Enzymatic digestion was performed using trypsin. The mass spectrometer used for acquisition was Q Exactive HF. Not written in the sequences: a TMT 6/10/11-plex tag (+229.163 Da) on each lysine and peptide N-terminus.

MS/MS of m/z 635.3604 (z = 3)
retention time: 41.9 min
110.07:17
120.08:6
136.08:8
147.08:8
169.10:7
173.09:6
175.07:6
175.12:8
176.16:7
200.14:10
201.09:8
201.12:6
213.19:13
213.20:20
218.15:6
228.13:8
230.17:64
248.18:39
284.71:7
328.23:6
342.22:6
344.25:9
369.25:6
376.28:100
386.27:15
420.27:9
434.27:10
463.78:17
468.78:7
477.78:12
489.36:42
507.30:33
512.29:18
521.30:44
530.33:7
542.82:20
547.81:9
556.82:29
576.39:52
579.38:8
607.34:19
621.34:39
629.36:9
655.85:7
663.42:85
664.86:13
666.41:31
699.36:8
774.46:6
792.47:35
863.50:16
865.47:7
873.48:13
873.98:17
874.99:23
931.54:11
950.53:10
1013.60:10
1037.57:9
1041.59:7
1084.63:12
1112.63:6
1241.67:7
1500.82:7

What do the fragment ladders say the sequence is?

A neutral mass of 1903.059 Da follows from the precursor at m/z 635.3604 with charge 3+.

Here is the y series, read from the C-terminus and starting from water plus a proton (19.018):
y1 376.28: +357.26 = K(+229.16)
y2 489.36: +113.08 = L/I
y3 576.39: +87.03 = S
y4 663.42: +87.03 = S
y5 792.47: +129.05 = E
y6 863.50: +71.03 = A
y7 950.53: +87.03 = S
y8 1037.57: +87.04 = S
How far from the last y ion to MH+? 866.50 = unidentified residues

The b-ion series, read from the N-terminus, with a start of 1.007 (one proton):
b1 386.27: +385.26 = R with the terminal +229.16
b 1041.59: +655.32 = unidentified residues
b 1112.63: +71.04 = A
b 1241.67: +129.04 = E

Joining the ladders at b 386.27 and y 1037.57: 481.23 = unidentified residues

So far the sequence reads R<481.23>SSAESSLK, with masses in place of the unread parts. L stands for leucine or isoleucine, which have the same mass.

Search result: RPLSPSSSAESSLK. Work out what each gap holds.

Gap 481.23 -> PLSPS (481.254)
Total: 1903.078 Da calculated, 1903.059 Da from the precursor.

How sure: 0.99
Peak labels:
internal-SS-CO	147.08
internal-AE-CO	173.09
internal-SS	175.07
internal-AE	201.09
internal-LS	201.12
whole tag	230.17
b4 2+	342.22
y1	376.28
b1	386.27
b6 2+	434.27
b7-H2O 2+	468.78
b7 2+	477.78
y2	489.36
b8-H2O 2+	512.29
b8 2+	521.30
b9-H2O 2+	547.81
b9 2+	556.82
y3	576.39
b3-NH3	579.38
b10 2+	621.34
precursor-H2O 3+	629.36
b11-H2O 2+	655.85
y4	663.42
b11 2+	664.86
b4-NH3	666.41
b12-H2O 2+	699.36
y5-H2O	774.46
y5	792.47
y6	863.50
y7	950.53
a8	1013.60
y8	1037.57
b8	1041.59
a9	1084.63
b9	1112.63
b10	1241.67
y13-H2O	1500.82